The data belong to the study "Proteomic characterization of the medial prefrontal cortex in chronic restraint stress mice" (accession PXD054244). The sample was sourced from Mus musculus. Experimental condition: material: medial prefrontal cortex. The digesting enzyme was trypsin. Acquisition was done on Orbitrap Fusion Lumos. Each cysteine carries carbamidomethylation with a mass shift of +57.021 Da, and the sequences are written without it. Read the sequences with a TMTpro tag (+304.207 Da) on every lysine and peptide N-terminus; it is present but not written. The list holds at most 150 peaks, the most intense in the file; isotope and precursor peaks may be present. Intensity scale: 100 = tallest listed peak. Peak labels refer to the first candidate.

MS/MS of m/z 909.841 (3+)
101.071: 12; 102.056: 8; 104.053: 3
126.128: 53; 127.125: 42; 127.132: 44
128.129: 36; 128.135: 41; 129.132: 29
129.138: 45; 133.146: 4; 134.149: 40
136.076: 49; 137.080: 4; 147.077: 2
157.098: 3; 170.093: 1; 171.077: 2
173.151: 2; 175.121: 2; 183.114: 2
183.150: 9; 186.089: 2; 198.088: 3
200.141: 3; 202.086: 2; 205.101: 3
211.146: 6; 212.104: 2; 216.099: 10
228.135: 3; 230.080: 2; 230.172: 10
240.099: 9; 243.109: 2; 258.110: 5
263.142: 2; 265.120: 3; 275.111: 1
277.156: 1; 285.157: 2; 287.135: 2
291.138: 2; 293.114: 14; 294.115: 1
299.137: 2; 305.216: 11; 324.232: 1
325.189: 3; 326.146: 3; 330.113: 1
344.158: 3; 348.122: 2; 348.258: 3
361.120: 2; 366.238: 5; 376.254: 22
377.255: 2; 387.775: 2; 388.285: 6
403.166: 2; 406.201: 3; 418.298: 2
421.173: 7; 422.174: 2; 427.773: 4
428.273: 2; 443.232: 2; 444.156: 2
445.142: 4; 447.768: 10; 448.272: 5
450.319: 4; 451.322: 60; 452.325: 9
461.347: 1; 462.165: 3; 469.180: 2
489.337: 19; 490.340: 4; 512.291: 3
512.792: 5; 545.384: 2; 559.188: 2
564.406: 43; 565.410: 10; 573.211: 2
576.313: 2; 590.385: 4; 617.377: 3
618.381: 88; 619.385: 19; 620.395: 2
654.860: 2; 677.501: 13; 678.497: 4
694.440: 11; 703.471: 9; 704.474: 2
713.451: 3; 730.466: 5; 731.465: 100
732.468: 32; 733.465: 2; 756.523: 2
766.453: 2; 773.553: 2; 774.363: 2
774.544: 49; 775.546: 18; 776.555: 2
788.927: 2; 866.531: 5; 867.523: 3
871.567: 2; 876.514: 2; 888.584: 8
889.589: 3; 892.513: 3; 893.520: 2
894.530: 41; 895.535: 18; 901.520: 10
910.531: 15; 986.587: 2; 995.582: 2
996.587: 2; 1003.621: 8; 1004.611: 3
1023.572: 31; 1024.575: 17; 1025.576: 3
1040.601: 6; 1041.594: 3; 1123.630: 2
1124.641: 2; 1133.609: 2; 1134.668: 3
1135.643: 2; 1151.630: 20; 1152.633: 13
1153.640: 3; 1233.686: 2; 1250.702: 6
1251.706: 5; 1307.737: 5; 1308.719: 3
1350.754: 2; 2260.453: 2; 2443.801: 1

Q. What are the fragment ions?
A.
451.322: y1 +K
564.406: y2 +L
774.544: y4 +PL
387.775: y4++
888.584: y5 +N
1003.621: y6 +D
376.254: b1 +A
489.337: b2 +I
618.381: b3 +E
731.465: b4 +I
894.530: b5 +Y
1023.572: b6 +E
1151.630: b7 +Q
1250.702: b8 +V
871.567: y5-NH3
986.587: y6-NH3
713.451: b4-H2O
876.514: b5-H2O
1233.686: b8-NH3
348.258: a1
461.347: a2
590.385: a3
703.471: a4
866.531: a5
995.582: a6
1123.630: a7
157.098: VG internal
183.150: PL-CO internal
186.089: AN internal
198.088: NT-H2O internal
200.141: QV-CO internal
211.146: PL internal
212.104: NP internal
216.099: NT internal
228.135: QV internal
230.080: DN internal
240.099: EQ-H2O internal
243.109: GAN internal
258.110: EQ internal
265.120: YE-CO internal
277.156: IY internal
285.157: QVG internal
287.135: ANT internal
293.114: YE internal
324.232: PLL internal
325.189: NPL internal
330.113: TMD-H2O internal
344.158: GANT internal
348.122: TMD internal
361.120: MDN internal
403.166: YEQ-H2O internal
406.201: EIY internal
421.173: YEQ internal
462.165: NTMD internal
101.071: imm(Q)
102.056: imm(E)
104.053: imm(M)
136.076: imm(Y)
305.216: cleaved tag
126.128: reporter
127.125: reporter
127.132: reporter
128.129: reporter
128.135: reporter
129.132: reporter
129.138: reporter
133.146: reporter
134.149: reporter
137.080: imm(Y) M+1
294.115: YE internal M+1
377.255: b1 M+1
422.174: YEQ internal M+1
452.325: y1 M+1
490.340: b2 M+1
565.410: y2 M+1
619.385: b3 M+1
704.474: a4 M+1
732.468: b4 M+1
733.465: b4 M+2
775.546: y4 M+1
776.555: y4 M+2
889.589: y5 M+1
895.535: b5 M+1
996.587: a6 M+1
1024.575: b6 M+1
1025.576: b6 M+2
1124.641: a7 M+1
1152.633: b7 M+1
1153.640: b7 M+2
1251.706: b8 M+1

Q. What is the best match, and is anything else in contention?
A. AIEIYEQVGANTMDNPLLK
Confidence: near certain

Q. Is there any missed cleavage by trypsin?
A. No missed cleavages.

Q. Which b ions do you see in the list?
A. b1, b2, b3, b4, b5, b6, b7 and b8.